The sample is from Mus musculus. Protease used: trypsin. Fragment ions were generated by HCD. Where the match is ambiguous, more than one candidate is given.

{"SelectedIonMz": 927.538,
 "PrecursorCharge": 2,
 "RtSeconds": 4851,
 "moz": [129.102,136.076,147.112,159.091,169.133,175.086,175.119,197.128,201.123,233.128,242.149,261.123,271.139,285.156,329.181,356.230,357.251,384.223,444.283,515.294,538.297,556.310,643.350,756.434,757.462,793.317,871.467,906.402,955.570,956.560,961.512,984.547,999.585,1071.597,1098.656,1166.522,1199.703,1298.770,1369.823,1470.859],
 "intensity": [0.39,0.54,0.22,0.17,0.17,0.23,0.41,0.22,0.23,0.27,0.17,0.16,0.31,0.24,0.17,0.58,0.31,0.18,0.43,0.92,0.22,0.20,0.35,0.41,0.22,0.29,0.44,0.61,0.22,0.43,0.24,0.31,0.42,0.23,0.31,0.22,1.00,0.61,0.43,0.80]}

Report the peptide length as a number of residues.
Residues: 19.

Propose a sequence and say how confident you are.
GVGGITAVTVNQSLLSPLK, probability 99%

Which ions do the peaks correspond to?
y1 147.112, y3 357.251, y4 444.283, y9 999.585, y10 1098.656, y11 1199.703, y12 1298.770, y14 1470.859, b4 271.139, b5 384.223, b7 556.310, b9 756.434, b7-H2O 538.297, a2 129.102, a5 356.230, int VT 201.123, int QSL 329.181

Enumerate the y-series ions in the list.
y1, y3, y4, y9, y10, y11, y12 and y14.

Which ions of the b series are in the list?
b4, b5, b7 and b9.

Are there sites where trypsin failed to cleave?
Missed sites: 0.